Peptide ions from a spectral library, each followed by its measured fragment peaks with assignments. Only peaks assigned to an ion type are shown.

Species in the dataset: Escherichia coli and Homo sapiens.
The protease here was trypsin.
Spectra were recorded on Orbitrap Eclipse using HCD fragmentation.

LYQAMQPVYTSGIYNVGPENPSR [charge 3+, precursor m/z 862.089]
1. 136.0753 ... 0.227 "Y immonium"
2. 169.1330 ... 0.067 "int(PV-CO)"
3. 175.1184 ... 0.076 "y(1)"
4. 186.1230 ... 0.030 "int(NV-CO)"
5. 197.1278 ... 0.054 "int(PV)"
6. 200.1024 ... 0.037 "int(QA)"
7. 214.1179 ... 0.021 "int(NV)"
8. 249.1592 ... 0.088 "a(2)"
9. 260.1056 ... 0.030 "int(MQ)"
10. 277.1542 ... 0.061 "b(2)"
11. 278.1131 ... 0.087 "int(YN)"
12. 292.1286 ... 0.057 "int(YQ)"
13. 331.1427 ... 0.064 "int(QAM)"
14. 341.1449 ... 0.022 "int(PEN)"
15. 342.1763 ... 0.038 "y(3)-NH3"
16. 350.1740 ... 0.060 "y(6)²⁺"
17. 359.2028 ... 0.127 "y(3)"
18. 360.1916 ... 0.037 "int(PVY)"
19. 363.1656 ... 0.042 "int(YQA)"
20. 405.2124 ... 0.122 "b(3)"
21. 456.2191 ... 0.028 "y(4)-NH3"
22. 459.2018 ... 0.026 "int(QAMQ)"
23. 461.2387 ... 0.050 "int(PVYT)"
24. 473.2457 ... 0.138 "y(4)"
25. 476.2495 ... 0.124 "b(4)"
26. 602.2891 ... 0.023 "y(5)"
27. 605.2922 ... 0.043 "int(PVYTSG)"
28. 607.2895 ... 0.099 "b(5)"
29. 699.3401 ... 0.332 "y(6)"
30. 735.3475 ... 0.152 "b(6)"
31. 739.3379 ... 0.037 "y(7)-NH3"
32. 756.3613 ... 1.000 "y(7)"
33. 855.4295 ... 0.188 "y(8)"
34. 931.4672 ... 0.061 "b(8)"
35. 952.4477 ... 0.034 "y(9)-NH3"
36. 969.4714 ... 0.225 "y(9)"
37. 1094.5409 ... 0.101 "b(9)"
38. 1115.5094 ... 0.045 "y(10)-NH3"
39. 1132.5338 ... 0.269 "y(10)"
40. 1245.6204 ... 0.030 "y(11)"
41. 1302.6376 ... 0.060 "y(12)"
42. 1321.6217 ... 0.024 "b(12)-H2O"
43. 1339.6309 ... 0.045 "b(12)"
44. 1372.6493 ... 0.020 "y(13)-NH3"
45. 1389.6687 ... 0.047 "y(13)"
46. 1452.7122 ... 0.021 "b(13)"
47. 1490.7131 ... 0.050 "y(14)"
48. 1653.7778 ... 0.027 "y(15)"
ID confidence: 0.99

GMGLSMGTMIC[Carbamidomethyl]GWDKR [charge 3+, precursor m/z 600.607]
1. 161.0742 ... 0.478 "a(2)"
2. 175.1189 ... 0.409 "y(1)"
3. 189.0691 ... 0.323 "b(2)"
4. 246.0906 ... 0.431 "b(3)"
5. 258.1450 ... 0.201 "int(GLS)"
6. 290.1166 ... 0.093 "int(MGT)"
7. 303.2140 ... 0.587 "y(2)"
8. 612.2867 ... 0.516 "y(10)²⁺"
9. 661.3420 ... 0.288 "y(5)"
10. 677.8069 ... 0.335 "y(11)²⁺"
11. 712.3184 ... 0.116 "y(12)-H2O²⁺"
12. 721.3230 ... 1.000 "y(12)²⁺"
13. 777.8646 ... 0.094 "y(13)²⁺"
14. 806.3779 ... 0.816 "y(14)²⁺"
15. 821.3716 ... 0.644 "y(6)"
16. 934.4553 ... 0.408 "y(7)"
17. 1065.4954 ... 0.265 "y(8)"
18. 1166.5409 ... 0.159 "y(9)"
19. 1223.5640 ... 0.410 "y(10)"
ID confidence: 0.99